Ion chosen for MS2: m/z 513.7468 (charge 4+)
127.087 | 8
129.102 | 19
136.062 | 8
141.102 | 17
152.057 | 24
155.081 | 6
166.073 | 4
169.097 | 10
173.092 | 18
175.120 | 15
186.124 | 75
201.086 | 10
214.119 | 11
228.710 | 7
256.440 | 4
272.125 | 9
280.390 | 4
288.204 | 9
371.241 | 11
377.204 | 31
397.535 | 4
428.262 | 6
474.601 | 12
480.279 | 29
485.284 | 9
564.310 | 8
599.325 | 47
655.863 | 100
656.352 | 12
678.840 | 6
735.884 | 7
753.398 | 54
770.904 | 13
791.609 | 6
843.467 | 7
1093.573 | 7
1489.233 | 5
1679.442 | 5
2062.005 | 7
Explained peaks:
ion	m/z
y3++	186.124
y9	753.398
y7	599.325
y9++	377.204
AE-CO internal	173.092
y1	175.120
y17-H3PO4++	770.904
y8	656.352
y3	371.241
b2	214.119
AE internal	201.086
AEA internal	272.125
y5	485.284
PG-CO internal	127.087
y12	1093.573
PG internal	155.081
y4	428.262
y15-H3PO4++	678.840
Candidate sequences: {"NVAEALGHS[+79.9663]PKDPGGGGGPVR": "99%"}
Mods: phosphorylation on S9
Molecular formula: C83H135N28O31P
Theoretical neutral mass: 2050.9586 Da
Intensity explained: 54%
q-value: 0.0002
From protein: Interferon regulatory factor 2-binding protein 1 (IRF2BP1, Q8IU81)
Position in protein: 428-448
Organism: Homo sapiens
Measured neutral mass: 2050.958 Da

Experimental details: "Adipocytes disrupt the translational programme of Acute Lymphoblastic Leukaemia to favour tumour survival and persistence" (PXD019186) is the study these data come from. The sample was prepared from Homo sapiens. Recorded for this sample: strain: Nalm-6; material: leukaemia cells isolated from co-culture; health: acute lymphoblastic leukaemia; medium: RPMI 1640 with 10% FBS; extract: phosphopeptides (TiO2 enrichment). Cleaved with trypsin. The data come from Q Exactive.